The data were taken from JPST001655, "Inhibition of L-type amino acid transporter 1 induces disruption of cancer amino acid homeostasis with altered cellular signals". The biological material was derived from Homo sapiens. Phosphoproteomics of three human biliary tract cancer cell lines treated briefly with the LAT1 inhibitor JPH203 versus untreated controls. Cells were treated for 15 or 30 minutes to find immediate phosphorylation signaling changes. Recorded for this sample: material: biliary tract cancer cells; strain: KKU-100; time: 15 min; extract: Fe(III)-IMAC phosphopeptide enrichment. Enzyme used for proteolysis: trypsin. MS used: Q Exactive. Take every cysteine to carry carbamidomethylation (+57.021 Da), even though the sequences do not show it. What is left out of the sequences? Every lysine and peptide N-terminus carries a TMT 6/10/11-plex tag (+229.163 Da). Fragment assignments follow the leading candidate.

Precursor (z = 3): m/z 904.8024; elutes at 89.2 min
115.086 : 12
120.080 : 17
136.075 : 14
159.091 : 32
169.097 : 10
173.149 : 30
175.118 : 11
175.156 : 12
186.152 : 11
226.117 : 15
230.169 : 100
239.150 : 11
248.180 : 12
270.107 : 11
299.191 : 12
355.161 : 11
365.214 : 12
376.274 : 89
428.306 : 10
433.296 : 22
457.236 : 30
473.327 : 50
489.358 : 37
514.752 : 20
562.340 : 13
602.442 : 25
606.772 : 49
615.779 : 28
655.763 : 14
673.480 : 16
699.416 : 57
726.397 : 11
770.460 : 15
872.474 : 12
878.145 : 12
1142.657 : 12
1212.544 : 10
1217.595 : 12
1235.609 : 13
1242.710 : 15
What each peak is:
376.274: y1
433.296: y2
562.340: y3
1142.657: y8
699.416: y10^2+
726.397: b5-H3PO4
1217.595: b9-H3PO4
355.161: int. PEQ
120.080: imm F
230.169: intact tag
Potential peptides:
1) S(ph)GEQIFTQDVRPEQLLEGK (confidence 0.85)
Formula: C110[13C]8H193N28[15N]2O40P
Error: -3.1 ppm
Bonds covered: 5 of 18
Protein match: Caskin-2 (CASKIN2, Q8WXE0)
Residues: 471-489
Taxon: Homo sapiens